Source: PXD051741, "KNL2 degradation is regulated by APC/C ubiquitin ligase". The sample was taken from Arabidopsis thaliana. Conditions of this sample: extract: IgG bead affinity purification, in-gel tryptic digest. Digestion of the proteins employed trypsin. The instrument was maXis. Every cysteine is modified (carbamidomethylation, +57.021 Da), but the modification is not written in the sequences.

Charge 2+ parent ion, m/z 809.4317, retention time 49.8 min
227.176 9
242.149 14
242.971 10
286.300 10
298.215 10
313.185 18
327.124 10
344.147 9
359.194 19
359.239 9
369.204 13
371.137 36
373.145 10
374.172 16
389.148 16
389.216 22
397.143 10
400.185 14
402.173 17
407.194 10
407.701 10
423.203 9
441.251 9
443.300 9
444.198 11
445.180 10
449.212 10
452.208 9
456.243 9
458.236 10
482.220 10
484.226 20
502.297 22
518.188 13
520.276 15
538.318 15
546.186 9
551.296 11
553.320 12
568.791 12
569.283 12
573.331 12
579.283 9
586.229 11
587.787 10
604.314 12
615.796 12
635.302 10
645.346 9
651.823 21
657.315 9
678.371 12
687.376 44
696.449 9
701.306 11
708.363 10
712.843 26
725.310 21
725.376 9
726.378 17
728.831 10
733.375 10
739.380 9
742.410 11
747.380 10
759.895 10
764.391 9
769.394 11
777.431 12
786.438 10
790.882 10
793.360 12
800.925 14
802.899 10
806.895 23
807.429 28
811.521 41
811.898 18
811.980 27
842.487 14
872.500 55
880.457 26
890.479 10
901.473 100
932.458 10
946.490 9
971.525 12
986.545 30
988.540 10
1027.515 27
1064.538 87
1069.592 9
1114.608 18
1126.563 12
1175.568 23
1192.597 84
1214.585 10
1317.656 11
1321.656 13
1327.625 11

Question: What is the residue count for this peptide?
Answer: Number of residues: 14.

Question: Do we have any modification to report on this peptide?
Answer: No.

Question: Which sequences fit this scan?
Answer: IALQQYDVNAIVDR - almost certain, 99%

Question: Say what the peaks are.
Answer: y8 at 901.473 | y9 at 1064.538 | y10 at 1192.597 | y6 at 687.376 | b9-H2O at 1027.515 | y10-NH3 at 1175.568 | y4 at 502.297 | y3 at 389.216 | y11-H2O^2 at 651.823 | internal-ALQ at 313.185 | internal-DVNA at 400.185 | precursor-NH3^2 at 800.925 | y5 at 573.331 | y12-H2O^2 at 708.363 | y7 at 786.438 | y10-H2O^2 at 587.787 | b3 at 298.215

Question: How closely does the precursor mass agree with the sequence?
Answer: The theoretical m/z is 809.4334, which gives an error of -2.1 ppm.

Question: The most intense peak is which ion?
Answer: The peak at m/z 901.473 is y8: the last 8 residues (DVNAIVDR), charge 1+.

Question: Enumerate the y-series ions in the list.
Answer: y3, y4, y5, y6, y7, y8, y9 and y10.

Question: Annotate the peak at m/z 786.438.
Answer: m/z 786.438 = y7; the last 7 residues (VNAIVDR), charge 1+.